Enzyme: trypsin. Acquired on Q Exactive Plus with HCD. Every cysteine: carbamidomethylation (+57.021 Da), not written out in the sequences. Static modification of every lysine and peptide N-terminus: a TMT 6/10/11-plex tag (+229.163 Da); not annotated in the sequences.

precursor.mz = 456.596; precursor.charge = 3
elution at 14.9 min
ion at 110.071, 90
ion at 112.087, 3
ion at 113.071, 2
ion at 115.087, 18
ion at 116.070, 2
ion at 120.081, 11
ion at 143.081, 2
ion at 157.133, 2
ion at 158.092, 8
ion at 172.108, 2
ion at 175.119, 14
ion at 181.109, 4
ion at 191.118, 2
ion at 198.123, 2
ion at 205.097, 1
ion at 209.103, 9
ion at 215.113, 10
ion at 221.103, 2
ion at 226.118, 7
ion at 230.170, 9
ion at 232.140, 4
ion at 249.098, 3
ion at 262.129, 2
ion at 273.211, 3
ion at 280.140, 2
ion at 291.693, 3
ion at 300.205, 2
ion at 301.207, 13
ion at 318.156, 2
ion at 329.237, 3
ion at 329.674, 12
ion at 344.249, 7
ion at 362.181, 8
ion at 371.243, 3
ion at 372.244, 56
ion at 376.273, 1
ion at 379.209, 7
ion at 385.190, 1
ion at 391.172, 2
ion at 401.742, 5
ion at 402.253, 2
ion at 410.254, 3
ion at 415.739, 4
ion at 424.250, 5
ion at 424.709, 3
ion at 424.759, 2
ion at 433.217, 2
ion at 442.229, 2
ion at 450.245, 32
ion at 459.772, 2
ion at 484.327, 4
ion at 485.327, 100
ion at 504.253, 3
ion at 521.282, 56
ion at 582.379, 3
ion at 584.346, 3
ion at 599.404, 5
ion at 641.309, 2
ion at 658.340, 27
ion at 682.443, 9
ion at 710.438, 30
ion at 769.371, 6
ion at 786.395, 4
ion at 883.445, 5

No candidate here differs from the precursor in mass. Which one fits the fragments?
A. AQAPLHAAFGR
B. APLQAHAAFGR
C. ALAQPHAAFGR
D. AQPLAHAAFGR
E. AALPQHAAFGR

Final answer: E, AALPQHAAFGR. Matched b and y ions by option: 11 for A, 11 for B, 14 for C, 11 for D and 17 for E.

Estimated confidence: very strong
Interpreted peaks: 485.33 b3; 110.07 immonium H; 521.28 y5; 372.24 b2; 450.25 y4; 710.44 b5; 658.34 y6; 115.09 int(AA-CO); 175.12 y1; 301.21 b1; 329.67 y6^2; 120.08 immonium F; 215.11 y2-NH3; 230.17 cleaved tag; 682.44 a5; 209.10 int(HA); 362.18 y3-NH3; 158.09 y1-NH3; 344.25 a2; 379.21 y3; 226.12 int(PQ); 769.37 y7-NH3; 883.45 y8; 424.25 b6^2; 786.40 y7; 232.14 y2; 181.11 int(HA-CO); 415.74 b6-NH3^2; 112.09 immonium R-NH3; 504.25 y5-NH3; 273.21 a1; 582.38 b4; 280.14 int(HAA); 198.12 int(PQ-CO); 459.77 b7^2; 433.22 y4-NH3; 442.23 y8^2; 641.31 y6-NH3; 143.08 int(AA); 385.19 y7-NH3^2; 205.10 int(FG)